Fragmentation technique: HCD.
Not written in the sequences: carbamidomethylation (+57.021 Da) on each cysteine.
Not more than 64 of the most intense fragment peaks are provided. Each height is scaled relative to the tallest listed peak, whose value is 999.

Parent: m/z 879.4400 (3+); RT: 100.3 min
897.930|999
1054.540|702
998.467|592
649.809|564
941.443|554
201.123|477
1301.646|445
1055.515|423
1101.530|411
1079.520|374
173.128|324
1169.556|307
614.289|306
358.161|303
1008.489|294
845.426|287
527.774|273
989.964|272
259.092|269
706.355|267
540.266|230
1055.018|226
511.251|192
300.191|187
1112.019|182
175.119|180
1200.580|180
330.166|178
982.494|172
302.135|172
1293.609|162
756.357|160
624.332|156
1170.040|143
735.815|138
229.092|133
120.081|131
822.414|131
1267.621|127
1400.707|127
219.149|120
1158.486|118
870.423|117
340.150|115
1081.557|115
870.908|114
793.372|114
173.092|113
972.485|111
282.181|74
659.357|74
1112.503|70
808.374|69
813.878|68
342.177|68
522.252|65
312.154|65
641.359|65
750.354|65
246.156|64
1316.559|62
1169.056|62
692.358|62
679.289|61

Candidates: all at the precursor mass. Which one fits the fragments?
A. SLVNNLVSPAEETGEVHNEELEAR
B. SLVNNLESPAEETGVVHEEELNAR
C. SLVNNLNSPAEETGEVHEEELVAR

Best fit: C
In terms of matched b and y ions, the counts are 9 for A, 9 for B and 16 for C.

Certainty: very likely
Fragment assignments:
ion	m/z
y(1)	175.119
y(2)	246.156
y(7)	845.426
y(8)	982.494
y(9)	1081.557
y(11)	1267.621
y(14)^2	813.878
y(16)^2	897.930
y(17)^2	941.443
y(18)^2	998.467
y(19)^2	1055.018
y(20)^2	1112.019
y(21)^2	1169.056
b(2)	201.123
b(3)	300.191
b(6)	641.359
y(18)-NH3^2	989.964
b(3)-H2O	282.181
b(5)-NH3	511.251
b(6)-NH3	624.332
a(2)	173.128
internal NNL	342.177
y(19)^2 13C	1055.515
Probably mixed in: TAEYDVAYGESHLFR [z=2] - b(2) 173.092, b(3) 302.135, y(5) 659.357, b(6) 679.289, y(8) 1008.489, y(9) 1079.520